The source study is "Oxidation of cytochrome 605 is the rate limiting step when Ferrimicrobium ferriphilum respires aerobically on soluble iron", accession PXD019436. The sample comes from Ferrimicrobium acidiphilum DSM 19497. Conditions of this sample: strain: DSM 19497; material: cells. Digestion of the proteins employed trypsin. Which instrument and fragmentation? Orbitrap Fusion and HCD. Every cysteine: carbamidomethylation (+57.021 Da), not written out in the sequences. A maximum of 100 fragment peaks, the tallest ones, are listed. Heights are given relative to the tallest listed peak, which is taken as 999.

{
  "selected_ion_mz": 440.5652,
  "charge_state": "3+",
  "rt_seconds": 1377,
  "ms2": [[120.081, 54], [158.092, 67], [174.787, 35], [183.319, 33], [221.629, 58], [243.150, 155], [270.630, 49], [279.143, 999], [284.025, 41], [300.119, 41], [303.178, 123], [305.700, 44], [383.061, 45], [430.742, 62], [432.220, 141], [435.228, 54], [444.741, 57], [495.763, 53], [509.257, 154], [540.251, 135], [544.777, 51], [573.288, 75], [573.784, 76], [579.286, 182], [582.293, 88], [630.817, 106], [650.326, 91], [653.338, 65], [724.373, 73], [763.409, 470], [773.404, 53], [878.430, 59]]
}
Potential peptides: {"RREDIAFEAGR": 0.99}
Calculated monoisotopic mass: 1318.6742 Da; Share of listed intensity explained: 81%; Bonds covered: 9 of 10; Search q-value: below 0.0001; Taxon: Ferrimicrobium acidiphilum; Observed mass: 1318.674 Da; Order not shown by the fragments: R2-E3
Annotated peaks:
120.08: F immonium
158.09: y1-NH3+
221.63: b3++
270.63: b4-NH3++
279.14: b4++
303.18: y3+
432.22: y4+
444.74: b7++
509.26: b8++
540.25: b4-NH3+
544.78: b9++
573.29: b10++
573.78: y10-NH3++
579.29: y5+
582.29: y10++
650.33: y6+
653.34: b5-NH3+
724.37: b6-NH3+
763.41: y7+
878.43: y8+